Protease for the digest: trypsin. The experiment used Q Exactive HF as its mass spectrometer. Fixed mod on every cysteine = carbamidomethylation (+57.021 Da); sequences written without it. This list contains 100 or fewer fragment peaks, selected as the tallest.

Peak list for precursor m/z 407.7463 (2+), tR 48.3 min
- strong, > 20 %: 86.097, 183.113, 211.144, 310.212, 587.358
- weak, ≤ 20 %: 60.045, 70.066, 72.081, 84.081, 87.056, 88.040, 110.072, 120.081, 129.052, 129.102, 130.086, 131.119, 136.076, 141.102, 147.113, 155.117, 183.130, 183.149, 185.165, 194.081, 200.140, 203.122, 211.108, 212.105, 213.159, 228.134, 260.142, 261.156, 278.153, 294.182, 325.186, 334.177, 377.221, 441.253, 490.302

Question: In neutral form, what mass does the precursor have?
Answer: It comes to 813.478 Da, via (m/z − 1.00728) × 2.

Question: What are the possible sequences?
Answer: LNPLVMK [0.99]

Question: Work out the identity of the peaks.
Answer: 70.07 = immonium P | 72.08 = immonium V | 84.08 = immonium K-NH3 | 86.10 = immonium L/I | 87.06 = immonium N | 129.10 = y(1)-H2O | 130.09 = y(1)-NH3 | 147.11 = y(1) | 183.15 = internal-PL-CO | 185.17 = internal-LV-CO | 200.14 = a(2) | 211.11 = b(2)-NH3 | 211.14 = internal-PL | 213.16 = internal-LV | 228.13 = b(2) | 260.14 = y(2)-H2O | 278.15 = y(2) | 294.18 = y(5)++ | 310.21 = internal-PLV | 325.19 = b(3) | 377.22 = y(3) | 441.25 = internal-PLVM | 490.30 = y(4) | 587.36 = y(5)